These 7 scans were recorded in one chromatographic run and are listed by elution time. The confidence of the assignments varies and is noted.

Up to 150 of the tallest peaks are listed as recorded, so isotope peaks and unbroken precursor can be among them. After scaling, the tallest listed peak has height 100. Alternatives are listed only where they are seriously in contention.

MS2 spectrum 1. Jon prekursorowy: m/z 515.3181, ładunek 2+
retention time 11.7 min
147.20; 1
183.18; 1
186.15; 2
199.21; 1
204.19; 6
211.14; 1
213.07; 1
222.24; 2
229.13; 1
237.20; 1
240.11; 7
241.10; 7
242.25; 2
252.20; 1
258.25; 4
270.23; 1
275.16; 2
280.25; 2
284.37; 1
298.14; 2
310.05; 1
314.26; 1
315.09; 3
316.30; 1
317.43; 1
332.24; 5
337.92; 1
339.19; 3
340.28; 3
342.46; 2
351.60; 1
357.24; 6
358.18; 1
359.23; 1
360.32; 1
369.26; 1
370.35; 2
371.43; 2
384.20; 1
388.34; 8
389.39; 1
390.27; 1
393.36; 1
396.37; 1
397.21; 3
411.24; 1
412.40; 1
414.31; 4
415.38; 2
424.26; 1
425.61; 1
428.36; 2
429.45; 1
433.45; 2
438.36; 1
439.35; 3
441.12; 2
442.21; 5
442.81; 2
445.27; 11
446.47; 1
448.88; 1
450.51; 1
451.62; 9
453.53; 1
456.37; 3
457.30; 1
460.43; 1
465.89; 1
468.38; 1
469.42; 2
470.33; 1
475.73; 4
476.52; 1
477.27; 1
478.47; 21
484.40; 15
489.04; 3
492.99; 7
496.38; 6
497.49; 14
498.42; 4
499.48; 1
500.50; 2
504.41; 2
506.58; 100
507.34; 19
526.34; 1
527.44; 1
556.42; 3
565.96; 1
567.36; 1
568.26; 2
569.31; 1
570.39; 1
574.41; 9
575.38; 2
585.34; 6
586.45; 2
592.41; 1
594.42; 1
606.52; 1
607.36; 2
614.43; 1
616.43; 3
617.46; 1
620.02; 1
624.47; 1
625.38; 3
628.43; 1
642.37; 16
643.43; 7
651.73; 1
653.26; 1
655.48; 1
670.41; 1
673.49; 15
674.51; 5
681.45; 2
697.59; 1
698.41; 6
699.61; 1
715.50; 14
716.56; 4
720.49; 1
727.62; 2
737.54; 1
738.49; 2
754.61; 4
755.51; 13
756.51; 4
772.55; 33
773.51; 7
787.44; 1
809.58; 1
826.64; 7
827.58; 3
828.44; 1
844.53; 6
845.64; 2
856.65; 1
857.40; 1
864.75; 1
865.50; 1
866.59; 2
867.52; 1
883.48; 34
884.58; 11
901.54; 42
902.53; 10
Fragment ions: nothing assigned
Possible peptides: no confident match

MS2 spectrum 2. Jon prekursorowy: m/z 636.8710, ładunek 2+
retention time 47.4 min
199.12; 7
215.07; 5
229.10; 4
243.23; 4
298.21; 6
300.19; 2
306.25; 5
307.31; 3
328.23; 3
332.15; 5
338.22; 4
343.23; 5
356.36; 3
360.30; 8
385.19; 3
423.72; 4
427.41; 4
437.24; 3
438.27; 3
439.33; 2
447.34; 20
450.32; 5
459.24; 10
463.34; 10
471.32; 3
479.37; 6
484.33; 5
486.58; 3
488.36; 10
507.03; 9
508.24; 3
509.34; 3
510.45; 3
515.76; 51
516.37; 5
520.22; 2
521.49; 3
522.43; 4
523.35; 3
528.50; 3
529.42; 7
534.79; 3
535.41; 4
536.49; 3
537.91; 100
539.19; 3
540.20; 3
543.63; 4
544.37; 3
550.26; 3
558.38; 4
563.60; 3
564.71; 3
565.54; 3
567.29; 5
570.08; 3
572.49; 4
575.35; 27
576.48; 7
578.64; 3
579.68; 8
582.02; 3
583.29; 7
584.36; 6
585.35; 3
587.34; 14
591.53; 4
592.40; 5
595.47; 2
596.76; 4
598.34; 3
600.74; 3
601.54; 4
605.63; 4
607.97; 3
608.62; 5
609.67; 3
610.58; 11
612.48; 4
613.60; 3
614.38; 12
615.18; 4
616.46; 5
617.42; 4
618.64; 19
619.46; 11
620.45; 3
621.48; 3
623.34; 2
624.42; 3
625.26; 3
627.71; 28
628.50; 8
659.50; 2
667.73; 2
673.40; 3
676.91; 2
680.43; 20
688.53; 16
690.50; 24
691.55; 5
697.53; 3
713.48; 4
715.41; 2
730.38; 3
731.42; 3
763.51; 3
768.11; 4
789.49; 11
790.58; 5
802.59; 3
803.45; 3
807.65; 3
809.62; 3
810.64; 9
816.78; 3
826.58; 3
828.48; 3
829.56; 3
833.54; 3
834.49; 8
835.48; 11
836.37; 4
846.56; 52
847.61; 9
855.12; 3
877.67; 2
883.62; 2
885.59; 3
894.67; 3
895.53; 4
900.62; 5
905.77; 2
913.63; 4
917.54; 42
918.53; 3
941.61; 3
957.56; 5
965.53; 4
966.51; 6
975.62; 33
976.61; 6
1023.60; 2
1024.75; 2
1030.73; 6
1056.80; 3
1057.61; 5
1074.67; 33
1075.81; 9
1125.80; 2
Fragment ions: 463.34: y3 +MK(+57.02)K | 690.50: y5 +NI | 789.49: y6 +V | 846.56: y7 +G | 975.62: y8 +E | 488.36: y8^2 | 1074.67: y9 +V | 537.91: y9^2 | 587.34: y10^2 +V | 199.12: b2 +VV | 298.21: b3 +V | 427.41: b4 +E | 484.33: b5 +G | 697.53: b7 +VN | 810.64: b8 +I | 941.61: b9 +M | 957.56: y8-H2O | 680.43: b7-NH3 | 627.71: prec-H2O^2 | 691.55: y5 isotope | 790.58: y6 isotope | 847.61: y7 isotope | 976.61: y8 isotope | 1075.81: y9 isotope
Possible peptides:
#1 VVVEGVNIMK(+57.02)K: fair
#2 VVVEGVNIMKK(+57.02): speculative
Localization is not certain.

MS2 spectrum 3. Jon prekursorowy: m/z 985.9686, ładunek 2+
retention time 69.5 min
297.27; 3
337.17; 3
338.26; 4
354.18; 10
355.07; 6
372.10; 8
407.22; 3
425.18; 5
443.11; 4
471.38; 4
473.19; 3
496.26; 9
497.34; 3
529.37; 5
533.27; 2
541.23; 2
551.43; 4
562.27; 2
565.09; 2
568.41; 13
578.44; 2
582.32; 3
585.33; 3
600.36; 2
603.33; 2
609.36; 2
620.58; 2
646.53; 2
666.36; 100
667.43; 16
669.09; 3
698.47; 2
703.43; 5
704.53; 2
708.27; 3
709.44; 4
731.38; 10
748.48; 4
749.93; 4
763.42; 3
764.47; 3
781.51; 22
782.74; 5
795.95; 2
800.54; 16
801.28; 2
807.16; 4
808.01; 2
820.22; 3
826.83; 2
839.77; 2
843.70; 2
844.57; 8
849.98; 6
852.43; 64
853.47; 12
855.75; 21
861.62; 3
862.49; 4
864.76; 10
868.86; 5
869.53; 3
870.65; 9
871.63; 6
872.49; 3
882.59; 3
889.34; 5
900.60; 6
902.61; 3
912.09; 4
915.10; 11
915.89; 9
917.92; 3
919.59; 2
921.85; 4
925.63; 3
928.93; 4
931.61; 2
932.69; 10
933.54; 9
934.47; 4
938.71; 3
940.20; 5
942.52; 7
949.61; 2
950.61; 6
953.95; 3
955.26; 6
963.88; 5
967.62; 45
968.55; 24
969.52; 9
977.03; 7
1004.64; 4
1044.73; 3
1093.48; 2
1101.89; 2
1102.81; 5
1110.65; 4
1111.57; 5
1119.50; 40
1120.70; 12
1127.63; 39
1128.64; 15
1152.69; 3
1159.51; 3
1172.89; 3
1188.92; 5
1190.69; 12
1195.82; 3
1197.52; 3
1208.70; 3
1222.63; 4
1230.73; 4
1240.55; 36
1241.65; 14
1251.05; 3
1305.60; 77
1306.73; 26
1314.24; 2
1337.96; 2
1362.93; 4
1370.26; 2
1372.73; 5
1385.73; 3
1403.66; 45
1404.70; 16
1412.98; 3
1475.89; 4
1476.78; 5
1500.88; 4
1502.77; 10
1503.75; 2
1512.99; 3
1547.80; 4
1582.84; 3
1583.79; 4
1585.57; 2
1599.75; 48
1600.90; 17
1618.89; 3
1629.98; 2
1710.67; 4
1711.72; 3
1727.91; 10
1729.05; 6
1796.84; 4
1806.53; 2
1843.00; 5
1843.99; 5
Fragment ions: 338.26: y2 +YR | 425.18: y3 +S | 496.26: y4 +A | 609.36: y5 +I | 666.36: y6 +G | 781.51: y7 +N(+0.98) | 852.43: y8 +A | 967.62: y9 +D | 1127.63: y10 +C(+57.02) | 1240.55: y11 +L | 1403.66: y12 +Y | 1502.77: y13 +V | 1599.75: y14 +P | 800.54: y14^2 | 1727.91: y15 +Q | 864.76: y15^2 | 568.41: b5 | 731.38: b6 +Y | 844.57: b7 +L | 1004.64: b8 +C(+57.02) | 1119.50: b9 +D | 1190.69: b10 +A | 1305.60: b11 +N(+0.98) | 1796.84: b16 | 407.22: y3-H2O | 763.42: y7-H2O | 1222.63: y11-H2O | 1385.73: y12-H2O | 354.18: b3-H2O | 703.43: a6 | 497.34: y4 isotope | 667.43: y6 isotope | 853.47: y8 isotope | 968.55: y9 isotope | 1120.70: b9 isotope | 1128.64: y10 isotope | 1241.65: y11 isotope | 1306.73: b11 isotope | 1404.70: y12 isotope | 1503.75: y13 isotope | 1600.90: y14 isotope | 1729.05: y15 isotope
Possible peptides:
#1 KDQPVYLC(+57.02)DAN(+0.98)GIASYR: firm
Monoisotopic mass: 1969.9204 Da

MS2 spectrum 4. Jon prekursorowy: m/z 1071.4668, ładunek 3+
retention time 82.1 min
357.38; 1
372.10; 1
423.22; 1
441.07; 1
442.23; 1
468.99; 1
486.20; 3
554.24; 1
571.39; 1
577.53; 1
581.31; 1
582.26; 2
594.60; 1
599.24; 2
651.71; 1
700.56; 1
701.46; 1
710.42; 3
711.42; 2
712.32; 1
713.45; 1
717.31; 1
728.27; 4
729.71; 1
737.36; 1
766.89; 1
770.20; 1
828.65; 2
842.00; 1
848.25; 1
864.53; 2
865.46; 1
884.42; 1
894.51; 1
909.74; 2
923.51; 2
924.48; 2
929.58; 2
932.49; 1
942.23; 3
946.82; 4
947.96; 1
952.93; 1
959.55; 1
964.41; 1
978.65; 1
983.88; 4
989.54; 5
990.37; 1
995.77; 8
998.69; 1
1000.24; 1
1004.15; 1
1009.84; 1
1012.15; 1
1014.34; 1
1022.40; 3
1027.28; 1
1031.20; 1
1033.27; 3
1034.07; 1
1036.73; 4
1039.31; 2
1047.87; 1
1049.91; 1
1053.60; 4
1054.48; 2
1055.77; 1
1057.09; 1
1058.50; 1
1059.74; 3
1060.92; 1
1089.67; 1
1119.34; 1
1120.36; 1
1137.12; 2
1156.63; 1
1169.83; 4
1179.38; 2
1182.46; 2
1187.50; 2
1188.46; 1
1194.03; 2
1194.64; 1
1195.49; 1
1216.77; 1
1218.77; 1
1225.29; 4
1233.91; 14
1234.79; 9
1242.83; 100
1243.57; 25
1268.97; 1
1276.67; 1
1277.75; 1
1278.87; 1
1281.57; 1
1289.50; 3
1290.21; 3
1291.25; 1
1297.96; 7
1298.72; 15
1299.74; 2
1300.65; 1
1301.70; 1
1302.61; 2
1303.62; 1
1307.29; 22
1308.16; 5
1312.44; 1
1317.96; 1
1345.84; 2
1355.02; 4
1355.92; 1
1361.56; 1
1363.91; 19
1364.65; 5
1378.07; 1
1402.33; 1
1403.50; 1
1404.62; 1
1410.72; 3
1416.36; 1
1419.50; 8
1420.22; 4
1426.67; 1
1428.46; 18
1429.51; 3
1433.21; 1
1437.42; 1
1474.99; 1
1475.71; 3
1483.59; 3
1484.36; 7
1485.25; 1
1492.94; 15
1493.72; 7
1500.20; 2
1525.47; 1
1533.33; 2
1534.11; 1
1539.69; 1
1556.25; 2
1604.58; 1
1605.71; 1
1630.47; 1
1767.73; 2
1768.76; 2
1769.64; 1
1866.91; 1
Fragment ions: 929.58: y8 | 1767.73: y15 | 942.23: y16^2 +D | 1242.83: y21^2 | 1307.29: y22^2 +E | 1363.91: y23^2 +L | 1428.46: y24^2 +E | 1492.94: y25^2 +E | 995.77: y25^3 | 1033.27: y26^3 +L | 486.20: b4 | 728.27: b6 +LE | 1053.60: b9 +PNN | 1483.59: y25-H2O^2 | 582.26: b5-NH3 | 710.42: b6-H2O | 1233.91: y21-H2O^2 or y21-NH3^2 | 1419.50: y24-H2O^2 or y24-NH3^2 | 711.42: b6-H2O isotope | 1054.48: b9 isotope | 1768.76: y15 isotope
Possible peptides:
#1 NLEELEPNNYLDHVNDDEETNHTEAEK as its M+1 isotope: tentative
#2 NLEELEPN(+0.98)NYLDHVNDDEETNHTEAEK: speculative
#3 NLEELEPNNYLDHVN(+0.98)DDEETNHTEAEK: speculative

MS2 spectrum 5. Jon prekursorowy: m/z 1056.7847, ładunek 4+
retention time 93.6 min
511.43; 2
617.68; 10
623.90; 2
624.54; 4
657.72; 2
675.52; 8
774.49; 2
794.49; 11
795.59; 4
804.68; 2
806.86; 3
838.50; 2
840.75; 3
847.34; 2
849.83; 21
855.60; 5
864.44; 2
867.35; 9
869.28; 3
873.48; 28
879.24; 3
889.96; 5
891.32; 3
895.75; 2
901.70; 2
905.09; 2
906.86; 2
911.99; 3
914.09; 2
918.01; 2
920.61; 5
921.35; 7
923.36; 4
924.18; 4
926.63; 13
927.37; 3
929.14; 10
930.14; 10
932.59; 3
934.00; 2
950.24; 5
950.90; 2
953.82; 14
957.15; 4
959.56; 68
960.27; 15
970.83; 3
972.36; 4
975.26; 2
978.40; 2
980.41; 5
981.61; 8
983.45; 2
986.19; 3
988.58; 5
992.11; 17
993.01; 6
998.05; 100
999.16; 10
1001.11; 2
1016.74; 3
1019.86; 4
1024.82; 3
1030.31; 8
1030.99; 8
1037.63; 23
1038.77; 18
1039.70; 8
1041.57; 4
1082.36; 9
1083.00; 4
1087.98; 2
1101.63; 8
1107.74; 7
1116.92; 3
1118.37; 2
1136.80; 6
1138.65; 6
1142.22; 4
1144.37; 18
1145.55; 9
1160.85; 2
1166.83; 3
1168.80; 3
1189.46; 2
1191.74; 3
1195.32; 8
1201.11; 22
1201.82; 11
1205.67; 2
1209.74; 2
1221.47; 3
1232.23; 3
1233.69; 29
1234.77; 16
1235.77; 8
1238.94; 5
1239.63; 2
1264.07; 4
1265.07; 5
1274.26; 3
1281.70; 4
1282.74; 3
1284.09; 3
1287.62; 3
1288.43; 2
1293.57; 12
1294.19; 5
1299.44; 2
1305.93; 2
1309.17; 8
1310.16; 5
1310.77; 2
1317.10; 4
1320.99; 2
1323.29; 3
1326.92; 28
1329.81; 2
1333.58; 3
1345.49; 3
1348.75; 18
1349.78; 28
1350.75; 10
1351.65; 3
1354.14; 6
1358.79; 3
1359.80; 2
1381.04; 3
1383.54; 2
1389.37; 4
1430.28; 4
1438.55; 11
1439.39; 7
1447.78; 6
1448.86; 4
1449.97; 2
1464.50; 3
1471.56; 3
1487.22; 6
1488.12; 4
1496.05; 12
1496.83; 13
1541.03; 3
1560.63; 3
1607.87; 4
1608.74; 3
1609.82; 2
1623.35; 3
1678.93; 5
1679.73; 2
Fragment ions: 794.49: y7 | 1037.63: y10 +GGE | 1233.69: y12 +PV | 617.68: y12^2 | 1348.75: y13 +D | 1447.78: y14 +V | 1607.87: y15 +C(+57.02) | 1678.93: y16 +A | 1281.70: b11 | 1438.55: b25^2 | 959.56: b25^3 | 1496.05: b26^2 +D | 795.59: y7 isotope | 1038.77: y10 isotope | 1234.77: y12 isotope | 1282.74: b11 isotope | 1448.86: y14 isotope | 1608.74: y15 isotope
Possible peptides:
#1 EVIDRLPVEDDHKKPLASSTWQAC(+57.02)VDPVGGEGINYVTK as its M+1 isotope: tentative
#2 EVIDRLPVEDDHKKPLASSTWQ(+0.98)AC(+57.02)VDPVGGEGINYVTK: speculative

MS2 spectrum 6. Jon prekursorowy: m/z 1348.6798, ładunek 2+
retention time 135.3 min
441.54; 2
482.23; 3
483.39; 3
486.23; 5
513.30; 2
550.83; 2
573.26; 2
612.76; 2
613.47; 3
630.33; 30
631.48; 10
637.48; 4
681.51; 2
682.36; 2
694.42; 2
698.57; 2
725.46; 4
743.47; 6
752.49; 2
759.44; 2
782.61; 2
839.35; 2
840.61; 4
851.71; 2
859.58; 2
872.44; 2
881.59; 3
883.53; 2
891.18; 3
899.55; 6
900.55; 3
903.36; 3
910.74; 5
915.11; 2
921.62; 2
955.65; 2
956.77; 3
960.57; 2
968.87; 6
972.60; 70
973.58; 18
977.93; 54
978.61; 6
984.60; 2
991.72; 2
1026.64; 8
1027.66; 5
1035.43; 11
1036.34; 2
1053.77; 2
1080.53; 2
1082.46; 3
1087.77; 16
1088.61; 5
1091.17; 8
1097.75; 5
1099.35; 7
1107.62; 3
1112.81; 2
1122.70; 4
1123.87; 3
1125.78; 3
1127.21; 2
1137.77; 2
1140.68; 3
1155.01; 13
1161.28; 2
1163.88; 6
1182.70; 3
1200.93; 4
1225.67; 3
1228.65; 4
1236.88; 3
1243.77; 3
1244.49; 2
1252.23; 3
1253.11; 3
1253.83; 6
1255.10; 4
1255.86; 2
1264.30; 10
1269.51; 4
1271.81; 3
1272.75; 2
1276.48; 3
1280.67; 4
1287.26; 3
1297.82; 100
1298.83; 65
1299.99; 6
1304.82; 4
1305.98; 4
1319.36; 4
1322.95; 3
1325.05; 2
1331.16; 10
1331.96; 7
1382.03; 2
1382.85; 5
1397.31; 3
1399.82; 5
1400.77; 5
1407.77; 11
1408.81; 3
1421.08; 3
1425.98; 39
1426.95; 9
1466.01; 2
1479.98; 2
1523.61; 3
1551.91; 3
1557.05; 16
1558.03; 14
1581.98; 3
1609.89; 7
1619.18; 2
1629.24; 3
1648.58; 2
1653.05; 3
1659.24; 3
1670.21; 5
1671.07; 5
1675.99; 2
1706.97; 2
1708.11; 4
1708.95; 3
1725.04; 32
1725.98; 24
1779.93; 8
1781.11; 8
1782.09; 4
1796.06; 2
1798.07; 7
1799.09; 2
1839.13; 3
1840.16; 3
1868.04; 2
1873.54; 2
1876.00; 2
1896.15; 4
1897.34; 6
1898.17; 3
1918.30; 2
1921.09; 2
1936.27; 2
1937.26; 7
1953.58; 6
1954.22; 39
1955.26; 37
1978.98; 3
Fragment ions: 630.33: y5 | 972.60: y8 +NLD | 1087.77: y9 +D | 1200.93: y10 +I | 1297.82: y11 +P | 1425.98: y12 +K | 1557.05: y13 +M | 1798.07: y15 +QL | 1954.22: y17 +GV | 977.93: y17^2 | 1035.43: y18^2 +N(+0.98) | 743.47: b7 | 899.55: b9 +GV | 1140.68: b11 +QL | 1271.81: b12 +M | 1399.82: b13 +K | 1609.89: b15 +PI | 1725.04: b16 +D | 1839.13: b17 +N | 613.47: y5-NH3 | 840.61: y7-H2O | 955.65: y8-NH3 | 1407.77: y12-H2O | 1653.05: y14-NH3 | 1779.93: y15-H2O | 1936.27: y17-H2O | 1937.26: y17-NH3 | 1155.01: y20-H2O^2 | 725.46: b7-H2O | 782.61: b8-H2O | 881.59: b9-H2O | 1122.70: b11-H2O | 1253.83: b12-H2O | 1382.85: b13-NH3 | 1706.97: b16-H2O | 1112.81: a11 | 631.48: y5 isotope | 900.55: b9 isotope | 973.58: y8 isotope | 1088.61: y9 isotope | 1272.75: b12 isotope | 1298.83: y11 isotope | 1400.77: b13 isotope | 1426.95: y12 isotope | 1558.03: y13 isotope | 1725.98: b16 isotope | 1781.11: y15-H2O isotope | 1799.09: y15 isotope | 1840.16: b17 isotope | 1955.26: y17 isotope
Possible peptides:
#1 GLAEEQN(+0.98)GVQLMKPIDNLDNLLDR: firm
Monoisotopic mass: 2695.3487 Da

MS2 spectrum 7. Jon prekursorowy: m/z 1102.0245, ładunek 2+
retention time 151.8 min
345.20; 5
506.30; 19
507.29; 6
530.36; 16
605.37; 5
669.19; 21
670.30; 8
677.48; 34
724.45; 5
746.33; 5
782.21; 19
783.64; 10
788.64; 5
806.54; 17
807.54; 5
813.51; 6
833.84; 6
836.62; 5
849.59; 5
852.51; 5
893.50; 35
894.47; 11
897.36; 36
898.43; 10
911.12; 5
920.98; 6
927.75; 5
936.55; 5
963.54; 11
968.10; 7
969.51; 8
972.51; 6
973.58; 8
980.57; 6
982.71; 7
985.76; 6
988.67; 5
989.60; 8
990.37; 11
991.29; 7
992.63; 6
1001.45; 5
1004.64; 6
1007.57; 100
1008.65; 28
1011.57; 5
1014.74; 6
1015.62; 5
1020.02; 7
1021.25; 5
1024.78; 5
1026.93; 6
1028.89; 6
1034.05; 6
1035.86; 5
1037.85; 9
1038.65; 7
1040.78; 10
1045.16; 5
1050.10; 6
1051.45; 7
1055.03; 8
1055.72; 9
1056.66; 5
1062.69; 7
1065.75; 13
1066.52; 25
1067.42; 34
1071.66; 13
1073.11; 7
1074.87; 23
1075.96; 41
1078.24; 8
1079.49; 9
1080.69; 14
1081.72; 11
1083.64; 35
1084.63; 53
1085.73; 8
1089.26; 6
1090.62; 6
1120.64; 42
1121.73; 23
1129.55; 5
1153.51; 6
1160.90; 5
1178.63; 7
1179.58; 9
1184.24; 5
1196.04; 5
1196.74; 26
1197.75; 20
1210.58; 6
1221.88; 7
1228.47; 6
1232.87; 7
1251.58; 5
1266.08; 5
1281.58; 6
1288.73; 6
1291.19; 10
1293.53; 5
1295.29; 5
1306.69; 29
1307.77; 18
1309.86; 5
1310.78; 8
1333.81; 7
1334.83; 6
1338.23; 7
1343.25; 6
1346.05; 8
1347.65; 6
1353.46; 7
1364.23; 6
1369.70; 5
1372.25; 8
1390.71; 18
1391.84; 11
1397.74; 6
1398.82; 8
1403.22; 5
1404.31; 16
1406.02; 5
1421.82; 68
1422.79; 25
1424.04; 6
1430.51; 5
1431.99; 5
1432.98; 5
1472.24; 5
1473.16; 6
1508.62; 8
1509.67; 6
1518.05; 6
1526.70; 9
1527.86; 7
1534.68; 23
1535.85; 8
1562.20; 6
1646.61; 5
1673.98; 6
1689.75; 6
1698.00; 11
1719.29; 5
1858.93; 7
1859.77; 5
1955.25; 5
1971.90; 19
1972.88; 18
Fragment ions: 345.20: y3 +IGR | 530.36: y5 +GQ | 677.48: y6 +F | 806.54: y7 +E | 893.50: y8 +S | 1007.57: y9 +N | 1120.64: y10 +I | 1306.69: y11 +W | 1421.82: y12 +D | 1534.68: y13 +I | 1698.00: y14 +Y | 506.30: b4 | 669.19: b5 +Y | 782.21: b6 +I | 897.36: b7 +D | 1083.64: b8 +W | 1196.74: b9 +I | 1310.78: b10 +N | 1397.74: b11 +S | 1526.70: b12 +E | 1673.98: b13 +F | 1858.93: b15 +GQ | 1971.90: b16 +I | 989.60: y9-H2O | 1288.73: y11-H2O | 1178.63: b9-H2O | 1293.53: b10-NH3 | 1055.72: a8 | 507.29: b4 isotope | 670.30: b5 isotope | 807.54: y7 isotope | 894.47: y8 isotope | 898.43: b7 isotope | 1008.65: y9 isotope | 1121.73: y10 isotope | 1197.75: b9 isotope | 1307.77: y11 isotope | 1422.79: y12 isotope | 1527.86: b12 isotope | 1535.85: y13 isotope | 1859.77: b15 isotope | 1972.88: b16 isotope
Possible peptides:
#1 (+57.02)-VSFDYIDWINSEFGQIGR: fair

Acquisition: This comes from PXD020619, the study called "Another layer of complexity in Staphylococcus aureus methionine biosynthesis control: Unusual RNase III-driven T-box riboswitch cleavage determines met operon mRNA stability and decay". The analysed material came from Staphylococcus aureus subsp. aureus str. Newman. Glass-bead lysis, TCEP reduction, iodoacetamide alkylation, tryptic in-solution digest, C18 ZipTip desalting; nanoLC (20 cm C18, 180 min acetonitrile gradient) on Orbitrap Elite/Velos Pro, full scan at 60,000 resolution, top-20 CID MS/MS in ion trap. Experimental condition: strain: Newman; material: cells; medium: chemically defined medium without methionine; treatment: methionine addition after methionine deprivation; dose: 10 mM methionine; time: 240 min after methionine addition; method: Orbitrap Elite, label-free. Digest: trypsin. Peptides were fragmented with CID. The fragment scans are low resolution (about ±0.5 m/z).